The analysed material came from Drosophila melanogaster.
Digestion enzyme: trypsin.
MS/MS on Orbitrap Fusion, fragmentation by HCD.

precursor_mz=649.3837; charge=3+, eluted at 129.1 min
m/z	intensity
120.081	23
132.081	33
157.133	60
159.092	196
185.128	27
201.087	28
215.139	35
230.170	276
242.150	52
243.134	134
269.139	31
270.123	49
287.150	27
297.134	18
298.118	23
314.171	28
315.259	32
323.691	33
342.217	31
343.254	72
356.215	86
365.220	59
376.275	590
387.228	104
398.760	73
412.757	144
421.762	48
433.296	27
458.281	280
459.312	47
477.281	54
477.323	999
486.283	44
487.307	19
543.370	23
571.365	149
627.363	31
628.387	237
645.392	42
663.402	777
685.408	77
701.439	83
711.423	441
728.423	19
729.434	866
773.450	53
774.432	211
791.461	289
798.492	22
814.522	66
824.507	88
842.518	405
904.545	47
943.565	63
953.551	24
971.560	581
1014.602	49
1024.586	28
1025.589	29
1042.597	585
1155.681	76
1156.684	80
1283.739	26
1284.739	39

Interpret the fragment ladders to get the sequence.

Precursor m/z 649.3837 at 3+ works out to 1945.129 Da neutral mass.

Here is the y series, read from the C-terminus and starting from water plus a proton (19.018):
y1 376.275: +357.257 = K(+229.16)
y2 477.323: +101.048 = T
y3 663.402: +186.079 = W
y4 791.461: +128.059 = Q
y5 904.545: +113.084 = L/I
Final y -> MH+: 1041.59 = residues not identified by this step

b ions: N-terminus first, starting mass one proton (1.007):
b1 343.254: +342.247 = L/I with the terminal +229.16
b2 458.281: +115.027 = D
b3 571.365: +113.084 = L/I
b4 628.387: +57.022 = G
b5 729.434: +101.047 = T
b6 842.518: +113.084 = L/I
b7 971.560: +129.042 = E
b8 1042.597: +71.037 = A
b9 1155.681: +113.084 = L/I
b10 1283.739: +128.058 = Q
Last b ion to MH+ minus water: 644.39 = residues not identified by this step

The matched peptide is (tmt)-LDLGTLEAIQWTK(tmt), calculated mass 1945.129 Da. Caveat: nothing in these steps tells L from I.

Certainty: 0.99
Fragment ions: 376.275 y1, 477.323 y2, 663.402 y3, 791.461 y4, 904.545 y5, 343.254 b1, 458.281 b2, 571.365 b3, 628.387 b4, 729.434 b5, 842.518 b6, 971.560 b7, 1042.597 b8, 1155.681 b9, 1283.739 b10, 459.312 y2-H2O, 645.392 y3-H2O, 323.691 y3-NH3^2, 773.450 y4-H2O, 774.432 y4-NH3, 387.228 y4-H2O^2, 711.423 b5-H2O, 824.507 b6-H2O, 953.551 b7-H2O, 1024.586 b8-H2O, 315.259 a1, 543.370 a3, 701.439 a5, 814.522 a6, 943.565 a7, 1014.602 a8, 157.133 int. AI-CO, 185.128 int. AI, 201.087 int. EA, 215.139 int. TL, 242.150 int. IQ, 243.134 int. LE, 314.171 int. LEA, 159.092 W immonium, 230.170 cleaved tag, 1025.589 b8-H2O isotope, 1156.684 b9 isotope, 1284.739 b10 isotope